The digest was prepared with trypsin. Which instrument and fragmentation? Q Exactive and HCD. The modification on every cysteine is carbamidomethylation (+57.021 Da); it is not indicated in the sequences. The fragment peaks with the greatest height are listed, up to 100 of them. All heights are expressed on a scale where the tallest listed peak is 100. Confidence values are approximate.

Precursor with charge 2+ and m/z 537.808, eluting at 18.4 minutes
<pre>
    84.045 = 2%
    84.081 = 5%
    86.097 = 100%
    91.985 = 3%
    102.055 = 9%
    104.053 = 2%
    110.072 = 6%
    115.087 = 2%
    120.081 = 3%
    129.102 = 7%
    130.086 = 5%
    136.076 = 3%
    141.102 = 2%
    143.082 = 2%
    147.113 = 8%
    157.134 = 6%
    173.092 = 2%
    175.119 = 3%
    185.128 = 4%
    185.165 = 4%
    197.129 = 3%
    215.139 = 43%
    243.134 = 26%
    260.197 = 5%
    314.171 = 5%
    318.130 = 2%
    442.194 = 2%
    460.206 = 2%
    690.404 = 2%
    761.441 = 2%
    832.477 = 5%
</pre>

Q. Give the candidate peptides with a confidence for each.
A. LEAATSEILK
How sure: confident
Runners-up: -

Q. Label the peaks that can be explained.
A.
- 86.097: immonium L/I
- 215.139: a2
- 243.134: b2
- 102.055: immonium E
- 147.113: y1
- 129.102: y1-H2O
- 832.477: y8
- 130.086: y1-NH3
- 260.197: y2
- 314.171: b3
- 84.081: immonium K-NH3
- 115.087: int(AA-CO)
- 761.441: y7
- 84.045: immonium E-H2O
- 318.130: int(TSE)
- 143.082: int(AA)
- 173.092: int(AT)
- 690.404: y6

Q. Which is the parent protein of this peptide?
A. Agmatinase (speB, A0A191W8A9), residues 105 to 114.

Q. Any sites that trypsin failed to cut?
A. It has none.